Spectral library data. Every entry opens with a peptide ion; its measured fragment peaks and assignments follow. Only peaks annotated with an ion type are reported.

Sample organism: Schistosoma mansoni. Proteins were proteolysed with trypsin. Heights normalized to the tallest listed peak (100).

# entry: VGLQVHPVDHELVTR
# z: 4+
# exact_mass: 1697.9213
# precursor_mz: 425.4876
(129.102 32) a2+; (175.119 35) y1+; (259.141 5) y2-NH3+; (299.172 16) internal-GLQ; (375.236 12) y3+
(488.320 28) y4+; (497.312 6) b5+; (617.362 33) y5+; (754.423 35) y6+; (869.447 17) y7+
(1065.570 100) y9+
Probability: 99%